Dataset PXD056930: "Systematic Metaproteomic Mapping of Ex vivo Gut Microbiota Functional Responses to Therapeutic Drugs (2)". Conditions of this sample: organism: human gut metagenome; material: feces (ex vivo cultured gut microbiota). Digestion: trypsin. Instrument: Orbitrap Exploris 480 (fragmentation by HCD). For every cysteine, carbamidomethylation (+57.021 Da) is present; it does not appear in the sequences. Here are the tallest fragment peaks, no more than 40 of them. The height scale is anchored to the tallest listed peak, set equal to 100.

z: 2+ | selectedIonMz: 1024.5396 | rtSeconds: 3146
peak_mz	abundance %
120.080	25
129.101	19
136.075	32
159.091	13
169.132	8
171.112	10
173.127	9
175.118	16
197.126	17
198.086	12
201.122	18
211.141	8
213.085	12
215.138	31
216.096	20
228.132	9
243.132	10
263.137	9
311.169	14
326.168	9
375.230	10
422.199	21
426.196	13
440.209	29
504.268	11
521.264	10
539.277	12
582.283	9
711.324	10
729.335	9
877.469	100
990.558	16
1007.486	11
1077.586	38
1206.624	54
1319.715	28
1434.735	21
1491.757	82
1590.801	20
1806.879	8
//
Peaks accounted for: [(175.12, "y1"), (375.23, "y3"), (504.27, "y4"), (877.47, "y7"), (990.56, "y8"), (1077.59, "y9"), (1206.62, "y10"), (1319.72, "y11"), (1434.74, "y12"), (1491.76, "y13"), (243.13, "b2"), (729.34, "b8"), (440.21, "b5-H2O"), (539.28, "b6-H2O"), (711.32, "b8-H2O"), (215.14, "a2"), (171.11, "internal IG"), (173.13, "internal TV-CO"), (198.09, "internal GGT-H2O"), (201.12, "internal TV"), (211.14, "internal LP"), (216.10, "internal GGT"), (228.13, "internal IGG"), (136.08, "immonium Y")]
Candidates:
  EIGGTVGDIESLPYLESIR, 0.90
Molecular formula: C90H146N22O32
Precursor mass error: +8.4 ppm
Bonds covered: 11 of 18
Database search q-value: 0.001
Measured neutral mass: 2047.065 Da
Cleavage: one end was not made by the enzyme